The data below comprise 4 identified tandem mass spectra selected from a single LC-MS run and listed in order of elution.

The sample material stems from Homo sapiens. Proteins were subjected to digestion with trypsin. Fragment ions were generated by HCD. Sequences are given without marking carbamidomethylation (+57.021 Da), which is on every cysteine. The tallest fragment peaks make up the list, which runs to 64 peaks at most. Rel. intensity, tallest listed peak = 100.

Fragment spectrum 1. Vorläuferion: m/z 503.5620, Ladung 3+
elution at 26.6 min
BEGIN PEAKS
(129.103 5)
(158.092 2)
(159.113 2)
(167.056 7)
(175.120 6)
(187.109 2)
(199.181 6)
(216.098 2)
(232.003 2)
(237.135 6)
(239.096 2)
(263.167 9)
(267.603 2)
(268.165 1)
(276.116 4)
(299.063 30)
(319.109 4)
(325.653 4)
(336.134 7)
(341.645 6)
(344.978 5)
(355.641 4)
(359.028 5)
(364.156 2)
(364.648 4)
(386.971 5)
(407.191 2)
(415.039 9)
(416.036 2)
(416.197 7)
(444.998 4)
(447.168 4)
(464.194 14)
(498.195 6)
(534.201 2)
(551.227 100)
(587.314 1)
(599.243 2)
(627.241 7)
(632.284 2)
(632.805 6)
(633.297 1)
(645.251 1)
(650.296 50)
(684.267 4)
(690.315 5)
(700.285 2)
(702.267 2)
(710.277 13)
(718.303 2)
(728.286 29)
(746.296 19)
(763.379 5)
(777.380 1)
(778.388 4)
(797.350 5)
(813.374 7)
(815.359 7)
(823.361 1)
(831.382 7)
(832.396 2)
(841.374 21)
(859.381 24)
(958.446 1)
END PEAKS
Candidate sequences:
1. EDDRETLVSQ(deam)CR - 99%
Calculated mass: 1507.6573 Da | Species: Homo sapiens
Assignments:
158.092	y1-NH3
159.113	int. VS-CO
175.120	y1
187.109	int. VS
267.603	y4-NH3²⁺
276.116	y4²⁺
325.653	y5²⁺
364.648	b6-H2O²⁺
447.168	y3-NH3
464.194	y3
498.195	b4-H2O
534.201	y4-NH3
551.227	y4
627.241	b5-H2O
632.284	y5-H2O
632.805	y10²⁺
645.251	b5
650.296	y5
690.315	y11²⁺
718.303	a6
728.286	b6-H2O
746.296	b6
763.379	y6
831.382	a7
841.374	b7-H2O
859.381	b7
958.446	b8

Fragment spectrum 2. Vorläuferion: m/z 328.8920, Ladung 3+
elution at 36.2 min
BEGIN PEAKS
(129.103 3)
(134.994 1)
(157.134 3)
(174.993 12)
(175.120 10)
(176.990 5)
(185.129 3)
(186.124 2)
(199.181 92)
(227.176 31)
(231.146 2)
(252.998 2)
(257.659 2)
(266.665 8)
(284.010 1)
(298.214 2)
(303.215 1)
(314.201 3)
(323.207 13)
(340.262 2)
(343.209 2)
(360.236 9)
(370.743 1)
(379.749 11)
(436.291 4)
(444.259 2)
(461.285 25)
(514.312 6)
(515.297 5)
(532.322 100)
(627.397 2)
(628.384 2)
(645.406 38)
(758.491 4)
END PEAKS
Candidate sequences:
1. LLLIATGKR - 99%
Calculated mass: 983.6492 Da | Species: Homo sapiens
Assignments:
157.134	int. IA-CO
175.120	y1
185.129	int. IA
186.124	int. GK
199.181	a2
227.176	b2
231.146	y4²⁺
257.659	y5-H2O²⁺
266.665	y5²⁺
298.214	int. LIA
303.215	y2
314.201	y6-H2O²⁺
323.207	y6²⁺
340.262	b3
343.209	y3-NH3
360.236	y3
370.743	y7-H2O²⁺
379.749	y7²⁺
436.291	y8²⁺
444.259	y4-NH3
461.285	y4
514.312	y5-H2O
515.297	y5-NH3
532.322	y5
627.397	y6-H2O
628.384	y6-NH3
645.406	y6
758.491	y7

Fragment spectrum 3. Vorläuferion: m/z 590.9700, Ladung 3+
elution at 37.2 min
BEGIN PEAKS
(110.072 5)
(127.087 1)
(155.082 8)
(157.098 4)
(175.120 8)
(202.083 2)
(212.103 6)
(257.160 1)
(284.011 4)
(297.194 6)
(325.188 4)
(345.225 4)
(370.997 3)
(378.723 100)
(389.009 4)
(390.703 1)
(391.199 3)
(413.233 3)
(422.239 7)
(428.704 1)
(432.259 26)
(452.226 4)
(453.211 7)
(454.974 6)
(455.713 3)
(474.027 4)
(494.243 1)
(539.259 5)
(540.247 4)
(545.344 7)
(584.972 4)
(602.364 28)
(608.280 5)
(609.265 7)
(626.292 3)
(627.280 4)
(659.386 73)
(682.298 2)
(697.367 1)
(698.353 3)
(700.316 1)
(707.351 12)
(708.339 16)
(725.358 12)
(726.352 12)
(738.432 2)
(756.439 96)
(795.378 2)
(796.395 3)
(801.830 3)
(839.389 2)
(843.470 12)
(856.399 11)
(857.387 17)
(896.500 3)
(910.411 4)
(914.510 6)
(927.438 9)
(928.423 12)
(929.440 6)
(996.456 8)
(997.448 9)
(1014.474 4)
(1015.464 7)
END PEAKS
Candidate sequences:
1. SNIHSSVMASPGGLSAVR as its M+1 isotope - 85%
Calculated mass: 1768.8890 Da | Species: Homo sapiens
Assignments:
110.072	immonium H
127.087	int. PG-CO
155.082	int. PG
175.120	y1
202.083	b2
212.103	int. PGG
257.160	y2-NH3
325.188	int. PGGL
345.225	y3
378.723	y8²⁺
413.233	y9-H2O²⁺
422.239	y9²⁺
428.704	b8²⁺
432.259	y4
452.226	b4
455.713	b9-NH3²⁺
539.259	b5
545.344	y5
602.364	y6
608.280	b6-H2O
609.265	b6-NH3
626.292	b6
659.386	y7
697.367	a7
707.351	b7-H2O
708.339	b7-NH3
725.358	b7
738.432	y8-H2O
756.439	y8
843.470	y9
856.399	b8
896.500	y10-H2O
910.411	b9-NH3
914.510	y10
927.438	b9
996.456	b10-H2O
997.448	b10-NH3
1014.474	b10

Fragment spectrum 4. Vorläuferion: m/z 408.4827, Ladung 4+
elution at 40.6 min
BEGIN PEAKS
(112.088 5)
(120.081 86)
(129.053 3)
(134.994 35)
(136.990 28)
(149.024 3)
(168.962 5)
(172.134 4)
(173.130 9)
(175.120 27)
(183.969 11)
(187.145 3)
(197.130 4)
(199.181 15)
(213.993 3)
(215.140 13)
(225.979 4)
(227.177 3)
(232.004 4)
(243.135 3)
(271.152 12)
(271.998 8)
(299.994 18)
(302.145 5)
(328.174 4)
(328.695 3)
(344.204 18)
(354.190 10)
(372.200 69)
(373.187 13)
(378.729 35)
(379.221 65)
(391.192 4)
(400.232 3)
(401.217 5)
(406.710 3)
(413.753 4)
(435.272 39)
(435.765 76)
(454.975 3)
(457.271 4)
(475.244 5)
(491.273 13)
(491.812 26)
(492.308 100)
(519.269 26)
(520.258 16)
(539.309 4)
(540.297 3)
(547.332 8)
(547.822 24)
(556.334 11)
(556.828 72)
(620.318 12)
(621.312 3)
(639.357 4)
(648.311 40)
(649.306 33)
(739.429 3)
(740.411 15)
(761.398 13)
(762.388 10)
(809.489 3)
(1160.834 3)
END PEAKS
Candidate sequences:
1. RNTFELITVRPQ(deam)R - 99%
Calculated mass: 1629.8951 Da | Species: Homo sapiens
Assignments:
112.088	immonium R-NH3
120.081	immonium F
175.120	y1
187.145	int. IT-CO
197.130	int. IT-H2O
199.181	int. LI-CO
215.140	int. IT
227.177	int. LI
243.135	int. EL
271.152	b2
328.695	y5²⁺
344.204	a3
354.190	b3-H2O
372.200	b3
379.221	y6²⁺
401.217	y3
435.765	y7²⁺
457.271	int. ELIT
491.273	a4
492.308	y8²⁺
519.269	b4
539.309	y4-H2O
540.297	y4-NH3
547.822	y9-H2O²⁺
556.828	y9²⁺
620.318	a5
639.357	y5-NH3
648.311	b5
739.429	y6-H2O
740.411	y6-NH3
761.398	b6